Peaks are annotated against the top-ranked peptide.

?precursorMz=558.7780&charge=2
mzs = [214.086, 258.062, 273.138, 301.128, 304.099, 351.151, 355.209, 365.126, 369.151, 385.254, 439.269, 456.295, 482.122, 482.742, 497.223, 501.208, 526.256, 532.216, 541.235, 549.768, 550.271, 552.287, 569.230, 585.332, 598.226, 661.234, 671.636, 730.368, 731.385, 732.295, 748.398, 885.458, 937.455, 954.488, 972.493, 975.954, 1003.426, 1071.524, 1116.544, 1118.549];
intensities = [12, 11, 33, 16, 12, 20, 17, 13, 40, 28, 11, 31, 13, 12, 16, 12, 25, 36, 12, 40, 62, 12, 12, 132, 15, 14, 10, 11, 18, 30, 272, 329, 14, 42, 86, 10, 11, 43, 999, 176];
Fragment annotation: {"y3+ +PIR": 385.254, "y4+ +A": 456.295, "y5+ +E": 585.332, "y6+ +Y": 748.398, "y7+ +H": 885.458, "y8+ +S": 972.493, "b3+ +[+57.0215]-SSH": 369.151, "b4+ +Y": 532.216, "b6+ +EA": 732.295, "y4-NH3+": 439.269, "y8-H2O+": 954.488, "b2-H2O+": 214.086, "precursor-H2O++": 549.768, "precursor-NH3++": 550.271, "precursor+": 1116.544, "int HY": 301.128, "int HYEA": 501.208}
Hits:
1) [+57.0215]-SSHYEAPIR (confidence 80%)
Neutral mass: 1115.541 Da

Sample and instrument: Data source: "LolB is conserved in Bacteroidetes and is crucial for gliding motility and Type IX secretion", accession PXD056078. Derived from Flavobacterium johnsoniae. The proteins were cleaved with trypsin. Which instrument? timsTOF Pro.